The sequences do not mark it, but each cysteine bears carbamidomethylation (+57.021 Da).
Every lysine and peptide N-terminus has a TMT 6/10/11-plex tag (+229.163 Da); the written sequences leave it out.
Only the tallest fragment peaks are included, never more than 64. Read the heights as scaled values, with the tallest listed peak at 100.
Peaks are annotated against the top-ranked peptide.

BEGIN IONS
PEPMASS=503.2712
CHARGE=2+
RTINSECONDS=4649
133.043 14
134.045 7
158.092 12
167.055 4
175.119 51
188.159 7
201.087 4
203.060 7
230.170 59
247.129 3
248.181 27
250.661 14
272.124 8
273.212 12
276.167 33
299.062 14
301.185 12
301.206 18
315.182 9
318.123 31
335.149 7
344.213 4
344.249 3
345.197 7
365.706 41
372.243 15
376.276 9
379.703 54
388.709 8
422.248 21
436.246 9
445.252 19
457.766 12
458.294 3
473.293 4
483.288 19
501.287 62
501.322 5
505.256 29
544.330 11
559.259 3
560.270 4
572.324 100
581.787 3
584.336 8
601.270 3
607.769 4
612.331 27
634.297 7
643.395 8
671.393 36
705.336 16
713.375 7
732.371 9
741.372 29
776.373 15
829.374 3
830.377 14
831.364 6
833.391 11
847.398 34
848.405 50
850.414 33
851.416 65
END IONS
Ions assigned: 175.119: y1, 335.149: y2, 505.256: y4, 634.297: y5, 705.336: y6, 301.206: b1, 372.243: b2, 501.287: b3, 572.324: b4, 671.393: b5, 158.092: y1-NH3, 318.123: y2-NH3, 273.212: a1, 344.249: a2, 473.293: a3, 544.330: a4, 643.395: a5, 272.124: int AEA, 133.043: C(cam) immonium, 230.170: intact tag
Suggested sequence: AAEAVCR, probability 0.99
Molecular formula: C38[13C]4H73N12[15N]O13S
Monoisotopic mass: 1004.5276 Da
Precursor mass error: +0.2 ppm
Explained intensity: 42%
Cleavages seen: 6 of 6
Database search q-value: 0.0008
Organism: Homo sapiens
Observed mass: 1004.528 Da
Residues the ladder does not order: none

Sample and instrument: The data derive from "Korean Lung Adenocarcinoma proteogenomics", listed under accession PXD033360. The sample was taken from Homo sapiens. Conditions of this sample: material: lung tissue; clinical group: never-smoker lung adenocarcinoma without EGFR or ALK alteration; extract: tryptic peptides, high-pH reversed-phase fraction, global proteome; fraction: 20. The peptides result from digestion with trypsin. MS2 spectra: HCD, acquired on Q Exactive.